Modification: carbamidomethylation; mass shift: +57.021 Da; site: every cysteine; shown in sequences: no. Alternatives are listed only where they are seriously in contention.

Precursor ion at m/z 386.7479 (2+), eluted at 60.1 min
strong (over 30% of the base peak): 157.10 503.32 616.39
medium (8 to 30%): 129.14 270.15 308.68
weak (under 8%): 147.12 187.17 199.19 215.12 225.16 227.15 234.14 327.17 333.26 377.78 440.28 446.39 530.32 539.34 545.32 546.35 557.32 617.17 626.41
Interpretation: GVLGLVSK [99%]
Modified residues: none; Molecular formula: C35H65N9O10; Calculated monoisotopic mass: 771.4854 Da; Matched intensity: 90%; Bond coverage: 6 of 7; Residues whose order the peaks leave open: G1-V2
Assigned peaks: 147.12 = y1, 234.14 = y2, 333.26 = y3, 446.39 = y4, 503.32 = y5, 616.39 = y6, 308.68 = y6++, 157.10 = b2, 270.15 = b3, 327.17 = b4, 440.28 = b5, 539.34 = b6, 626.41 = b7, 129.14 = a2 or y1-H2O, 377.78 = parent-H2O++

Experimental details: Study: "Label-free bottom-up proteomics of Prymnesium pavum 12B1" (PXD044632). Species: Prymnesium parvum. Enzyme: trypsin. Which instrument and fragmentation? Orbitrap Fusion and CID. The fragment scans are low resolution (about ±0.5 m/z).